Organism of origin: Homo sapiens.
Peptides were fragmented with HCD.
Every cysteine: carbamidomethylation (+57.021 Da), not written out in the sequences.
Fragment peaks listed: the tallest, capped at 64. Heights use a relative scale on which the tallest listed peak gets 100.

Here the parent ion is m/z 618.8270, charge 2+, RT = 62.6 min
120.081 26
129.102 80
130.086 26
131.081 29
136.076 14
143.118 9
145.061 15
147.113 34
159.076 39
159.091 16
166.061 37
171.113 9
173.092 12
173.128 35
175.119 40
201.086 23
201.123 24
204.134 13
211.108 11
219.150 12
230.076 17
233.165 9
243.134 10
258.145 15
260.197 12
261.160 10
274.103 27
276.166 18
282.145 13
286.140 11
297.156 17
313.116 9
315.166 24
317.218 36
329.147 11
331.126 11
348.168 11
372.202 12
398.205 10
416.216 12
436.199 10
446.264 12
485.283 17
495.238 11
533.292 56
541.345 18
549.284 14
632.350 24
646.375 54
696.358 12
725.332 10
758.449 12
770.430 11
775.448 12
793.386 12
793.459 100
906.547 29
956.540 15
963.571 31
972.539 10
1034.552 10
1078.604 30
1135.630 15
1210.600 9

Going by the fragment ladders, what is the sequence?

The precursor is at m/z 618.8270, its charge is 2+, and its neutral mass is 1235.639 Da.

Reading from the C-terminal end, the y series starts at water plus a proton (19.018):
y1 147.113: +128.095 = K
y2 260.197: +113.084 = L/I
y3 317.218: +57.021 = G
y4 446.264: +129.046 = E
y5 533.292: +87.028 = S
y6 646.375: +113.083 = L/I
The gap from the last y ion to the whole peptide (MH+) is 590.27, which corresponds to a gap, not read here

b series, N-terminal end first, starting from the mass of a proton (1.007):
b2 159.076: +158.069 = a gap that fits A + S, or G + T (order open)
b3 274.103: +115.027 = maybe D
b4 331.126: +57.023 = G

From b 331.126, y 646.375 and the neutral mass: 260.15 = a gap that fits F + L/I (order open)

Reading, N- to C-terminus: {158.069}{115.027}G{260.15}LSEGLK (unresolved stretches are given as masses). Any L could be I.

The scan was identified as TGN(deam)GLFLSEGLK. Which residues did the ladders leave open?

Gap 158.069 -> TG (158.069)
Gap 115.027 -> N(deam) (115.027)
Gap 260.15 -> LF (260.152)
Calculated mass 1235.640 Da; observed 1235.639 Da.

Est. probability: 99%
Identified fragments: 147.113 y1, 260.197 y2, 317.218 y3, 446.264 y4, 533.292 y5, 646.375 y6, 159.076 b2, 274.103 b3, 331.126 b4, 129.102 y1-H2O, 130.086 y1-NH3, 313.116 b4-H2O, 131.081 a2, 230.076 GN(deam)G internal, 286.140 N(deam)GL internal, 120.081 immonium F